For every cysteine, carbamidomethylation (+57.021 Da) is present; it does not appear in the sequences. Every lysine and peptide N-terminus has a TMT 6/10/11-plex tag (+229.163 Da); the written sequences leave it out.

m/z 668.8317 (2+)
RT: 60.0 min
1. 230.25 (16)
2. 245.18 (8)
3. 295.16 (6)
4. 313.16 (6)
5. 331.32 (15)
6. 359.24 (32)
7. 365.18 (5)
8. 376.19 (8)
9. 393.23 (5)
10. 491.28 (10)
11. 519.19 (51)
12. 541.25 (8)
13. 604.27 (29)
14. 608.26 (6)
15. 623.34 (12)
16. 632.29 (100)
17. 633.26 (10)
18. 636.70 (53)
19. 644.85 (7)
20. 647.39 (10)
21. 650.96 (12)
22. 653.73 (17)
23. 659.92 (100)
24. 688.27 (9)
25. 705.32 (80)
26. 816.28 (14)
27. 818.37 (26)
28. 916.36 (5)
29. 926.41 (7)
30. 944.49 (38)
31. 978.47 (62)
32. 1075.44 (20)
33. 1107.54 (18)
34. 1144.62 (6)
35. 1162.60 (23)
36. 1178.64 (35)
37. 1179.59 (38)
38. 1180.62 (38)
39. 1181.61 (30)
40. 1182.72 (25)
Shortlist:
  ECLPSQMSR	99%
PTMs: only the fixed ones
Molecular formula: C51[13C]4H94N15[15N]O18S2
Theoretical neutral mass: 1335.6478 Da
Matched intensity: 66%
Bond coverage: 8 of 8
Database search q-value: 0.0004
From protein: 2-phosphoglycerate kinase (PAPYR_7519, A0ABQ8UCX0)
Protein positions: 49-57
Protein's organism: Paratrimastix pyriformis
Precursor neutral mass: 1335.649 Da
Residues whose order the peaks leave open: none
Fragment annotation:
mz,ion
245.18,y2-NH3
331.32,a1
359.24,b1
376.19,y3-NH3
393.23,y3
491.28,a2
519.19,b2
604.27,a3
608.26,y5
632.29,b3
633.26,b3 M+1
659.92,precursor-H2O 2+
688.27,y6-NH3
705.32,y6
816.28,b5
818.37,y7
916.36,a6
926.41,b6-H2O
944.49,b6
978.47,y8
1075.44,b7
1144.62,b8-H2O
1162.60,b8

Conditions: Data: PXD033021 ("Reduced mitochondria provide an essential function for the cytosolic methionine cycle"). Sample: Paratrimastix pyriformis. Conditions of this sample: material: cells; tmt channels: differential centrifugation subcellular fractions (LOPIT). Proteolytic enzyme: trypsin. Spectra were recorded on Orbitrap Fusion using CID fragmentation. Fragment masses are of low resolution, good to about 0.5 m/z.